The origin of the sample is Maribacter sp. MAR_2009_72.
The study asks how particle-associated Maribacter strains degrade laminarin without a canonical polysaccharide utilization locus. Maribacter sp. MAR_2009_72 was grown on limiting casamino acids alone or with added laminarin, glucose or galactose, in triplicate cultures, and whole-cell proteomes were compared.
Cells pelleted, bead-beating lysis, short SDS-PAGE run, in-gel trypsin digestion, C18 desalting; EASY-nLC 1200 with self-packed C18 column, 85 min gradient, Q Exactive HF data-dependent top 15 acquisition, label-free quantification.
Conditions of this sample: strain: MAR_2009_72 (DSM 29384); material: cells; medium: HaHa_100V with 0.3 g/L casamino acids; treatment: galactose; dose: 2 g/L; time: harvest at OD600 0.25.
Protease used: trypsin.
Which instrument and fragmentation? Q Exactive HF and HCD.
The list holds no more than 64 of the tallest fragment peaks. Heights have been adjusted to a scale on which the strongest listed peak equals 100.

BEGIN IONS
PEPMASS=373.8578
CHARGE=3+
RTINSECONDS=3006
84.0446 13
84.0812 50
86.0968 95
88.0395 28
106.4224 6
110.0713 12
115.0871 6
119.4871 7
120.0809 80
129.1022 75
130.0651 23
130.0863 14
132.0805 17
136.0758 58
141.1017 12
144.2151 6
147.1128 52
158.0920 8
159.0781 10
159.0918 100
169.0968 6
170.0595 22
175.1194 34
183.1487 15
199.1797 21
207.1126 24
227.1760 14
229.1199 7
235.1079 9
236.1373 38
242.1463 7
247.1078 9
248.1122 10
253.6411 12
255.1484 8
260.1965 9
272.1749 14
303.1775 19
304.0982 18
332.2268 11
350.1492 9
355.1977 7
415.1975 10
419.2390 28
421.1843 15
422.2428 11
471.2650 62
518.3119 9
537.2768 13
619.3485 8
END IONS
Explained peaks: y1 +R 175.12 | y2 +Q 303.18 | y4 +PA 471.27 | y4++ 236.14 | b2 +AY 235.11 | b3 +W 421.18 | y1-NH3 158.09 | a2 207.11 | int PA-CO 141.10 | int PA 169.10 | int LD 229.12 | int YW 350.15 | int WLD 415.20 | Q-NH3 immonium 84.04 | L/I immonium 86.10 | D immonium 88.04 | Y immonium 136.08 | W immonium 159.09
Ranked matches: {"AYWLDPAQR": "95%"}
Formula: C52H74N14O14
Monoisotopic mass: 1118.5509 Da
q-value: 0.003
Order not fixed by the main ion series: A1-Y2, L4-D5, P6-A7